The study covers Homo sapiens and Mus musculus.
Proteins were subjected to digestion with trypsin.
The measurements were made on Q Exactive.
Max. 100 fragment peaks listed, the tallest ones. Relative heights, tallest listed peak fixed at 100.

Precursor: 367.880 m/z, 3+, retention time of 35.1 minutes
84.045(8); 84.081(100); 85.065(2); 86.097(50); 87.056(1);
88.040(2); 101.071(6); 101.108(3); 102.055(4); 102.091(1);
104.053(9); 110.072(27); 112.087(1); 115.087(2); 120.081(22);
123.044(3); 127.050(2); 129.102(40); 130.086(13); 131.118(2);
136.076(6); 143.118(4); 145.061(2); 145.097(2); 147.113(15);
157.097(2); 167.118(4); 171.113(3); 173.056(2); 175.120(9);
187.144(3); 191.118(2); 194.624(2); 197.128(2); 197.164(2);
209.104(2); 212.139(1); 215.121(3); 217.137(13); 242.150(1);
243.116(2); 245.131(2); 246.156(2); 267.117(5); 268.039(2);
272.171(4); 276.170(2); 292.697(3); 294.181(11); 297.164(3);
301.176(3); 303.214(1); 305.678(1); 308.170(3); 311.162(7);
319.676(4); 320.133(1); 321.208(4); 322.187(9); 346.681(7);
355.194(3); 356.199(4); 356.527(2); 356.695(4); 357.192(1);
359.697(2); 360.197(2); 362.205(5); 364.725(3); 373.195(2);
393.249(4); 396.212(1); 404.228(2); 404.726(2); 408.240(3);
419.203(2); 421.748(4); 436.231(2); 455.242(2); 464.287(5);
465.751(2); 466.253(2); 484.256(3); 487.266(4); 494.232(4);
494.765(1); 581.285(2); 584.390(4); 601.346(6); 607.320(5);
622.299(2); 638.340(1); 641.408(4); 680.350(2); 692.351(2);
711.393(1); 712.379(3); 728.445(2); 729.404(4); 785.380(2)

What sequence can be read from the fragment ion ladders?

Precursor at m/z 367.880 and 3+, hence neutral mass 1100.618 Da.

y fragments, read from the C-terminus, starting with one water and one proton (19.018):
y1 147.113: +128.095 = K
y2 294.181: +147.068 = F
y3 393.249: +99.068 = V
y4 464.287: +71.038 = A
y5 601.346: +137.059 = H
y6 729.404: +128.058 = Q
How far from the last y ion to MH+? 372.22 = an unassigned stretch

These steps get as far as [gap 372.22]QHAVFK, leaving the gaps open.

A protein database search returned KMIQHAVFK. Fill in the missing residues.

372.22: KMI, 372.220 by calculation
Whole peptide: calculated 1100.616 Da, measured 1100.618.

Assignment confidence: 99%
Ions assigned: 84.045 immonium Q-NH3; 84.081 immonium K-NH3; 86.097 immonium L/I; 101.071 immonium Q; 101.108 a1; 104.053 immonium M; 110.072 immonium H; 120.081 immonium F; 129.102 y1-H2O; 130.086 y1-NH3; 143.118 internal AV-CO; 147.113 y1; 171.113 internal AV; 197.128 y3++; 209.104 internal HA; 217.137 internal MI-CO; 242.150 internal IQ; 243.116 b2-NH3; 245.131 internal MI; 276.170 y2-H2O; 294.181 y2; 301.176 y5++; 308.170 internal HAV; 311.162 b5-NH3++; 319.676 b5++; 346.681 b6-NH3++; 355.194 b6++; 356.199 b3-NH3; 356.695 y6-NH3++; 362.205 precursor-NH3+++; 393.249 y3; 396.212 b7-NH3++; 404.726 b7++; 421.748 y7++; 436.231 internal QHAV; 455.242 internal HAVF; 464.287 y4; 484.256 b4-NH3; 487.266 y8++; 601.346 y5; 638.340 b5; 692.351 b6-NH3; 712.379 y6-NH3; 729.404 y6